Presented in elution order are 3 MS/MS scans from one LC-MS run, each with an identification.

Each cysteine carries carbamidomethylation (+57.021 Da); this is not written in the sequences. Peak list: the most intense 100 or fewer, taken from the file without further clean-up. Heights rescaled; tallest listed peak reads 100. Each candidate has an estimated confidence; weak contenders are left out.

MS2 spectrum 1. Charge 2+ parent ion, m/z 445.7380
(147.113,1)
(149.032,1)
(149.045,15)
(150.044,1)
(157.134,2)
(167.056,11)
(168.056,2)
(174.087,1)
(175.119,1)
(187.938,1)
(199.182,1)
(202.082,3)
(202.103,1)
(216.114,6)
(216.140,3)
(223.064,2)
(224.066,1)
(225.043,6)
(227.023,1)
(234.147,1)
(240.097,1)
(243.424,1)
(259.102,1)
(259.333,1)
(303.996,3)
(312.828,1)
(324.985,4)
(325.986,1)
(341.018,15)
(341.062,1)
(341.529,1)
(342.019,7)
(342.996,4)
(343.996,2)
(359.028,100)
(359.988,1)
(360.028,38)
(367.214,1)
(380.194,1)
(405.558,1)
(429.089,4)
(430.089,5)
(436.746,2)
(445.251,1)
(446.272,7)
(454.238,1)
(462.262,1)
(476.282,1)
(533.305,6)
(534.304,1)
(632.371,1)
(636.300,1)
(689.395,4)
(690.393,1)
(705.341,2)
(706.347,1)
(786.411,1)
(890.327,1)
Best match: NSGVGTLSR (confidence 90%)
Modified residues: none
Calculated monoisotopic mass: 889.4617 Da
Precursor error: -0.3 ppm
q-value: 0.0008
Protein's organism: Danio rerio
Fragment ions:
175.12 y1
476.28 y4
533.31 y5
632.37 y6
689.40 y7
202.08 b2
259.10 b3
174.09 a2
534.30 y5 isotope
690.39 y7 isotope

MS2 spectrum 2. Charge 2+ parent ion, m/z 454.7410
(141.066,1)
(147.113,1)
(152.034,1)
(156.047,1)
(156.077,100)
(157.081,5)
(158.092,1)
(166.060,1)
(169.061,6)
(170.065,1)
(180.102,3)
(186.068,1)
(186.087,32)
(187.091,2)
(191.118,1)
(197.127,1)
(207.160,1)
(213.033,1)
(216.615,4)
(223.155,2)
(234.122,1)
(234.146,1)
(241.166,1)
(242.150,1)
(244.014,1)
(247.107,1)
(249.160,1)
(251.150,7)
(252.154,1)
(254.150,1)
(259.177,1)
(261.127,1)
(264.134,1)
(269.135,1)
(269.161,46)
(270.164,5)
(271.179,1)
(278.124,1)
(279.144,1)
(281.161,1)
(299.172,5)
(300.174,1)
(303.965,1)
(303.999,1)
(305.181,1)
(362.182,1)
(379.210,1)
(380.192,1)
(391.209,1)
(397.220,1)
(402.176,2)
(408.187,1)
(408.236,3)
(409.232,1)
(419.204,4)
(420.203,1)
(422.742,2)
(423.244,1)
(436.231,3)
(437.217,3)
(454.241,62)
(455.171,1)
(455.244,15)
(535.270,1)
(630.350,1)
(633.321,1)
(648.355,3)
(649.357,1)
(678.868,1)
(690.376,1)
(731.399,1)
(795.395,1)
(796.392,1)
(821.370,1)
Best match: LM[Oxidation]LTEASK (confidence 90%)
Modified residues: oxidation on M2
Calculated monoisotopic mass: 907.4685 Da
Precursor error: -1.1 ppm
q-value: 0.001
Fragment ions:
147.11 y1
234.15 y2
305.18 y3
535.27 y5
648.36 y6
795.40 y7
261.13 b2
630.35 y6-18
197.13 b2-64
422.74 parent-64^2+
423.24 parent-64^2+ isotope
649.36 y6 isotope
796.39 y7 isotope

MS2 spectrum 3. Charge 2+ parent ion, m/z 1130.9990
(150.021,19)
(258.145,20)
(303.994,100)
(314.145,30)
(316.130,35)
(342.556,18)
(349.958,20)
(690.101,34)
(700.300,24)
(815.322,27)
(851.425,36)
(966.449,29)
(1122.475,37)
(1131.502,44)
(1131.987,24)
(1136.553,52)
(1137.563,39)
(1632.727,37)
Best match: WEQGQADYM[Oxidation]GIDSFDNIQK (confidence 90%)
Modified residues: oxidation on M9
Calculated monoisotopic mass: 2259.9743 Da
Precursor error: +4.1 ppm
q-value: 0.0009
Protein's organism: Danio rerio
Fragment ions:
851.43 y7
966.45 y8
1136.55 y10
1632.73 y14
316.13 b2
700.30 b6
815.32 b7
258.15 y2-17
1122.48 parent-17^2+
314.15 internal QGQ
1137.56 y10 isotope

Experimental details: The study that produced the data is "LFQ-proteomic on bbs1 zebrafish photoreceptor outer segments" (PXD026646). Sampled organism(s): Danio rerio. Conditions of this sample: material: photoreceptor outer segments (retina); genotype: bbs1 knockout; time: adult, 5 months; extract: sucrose gradient enriched outer segments. For digestion, trypsin was used. Acquisition: HCD on Q Exactive HF.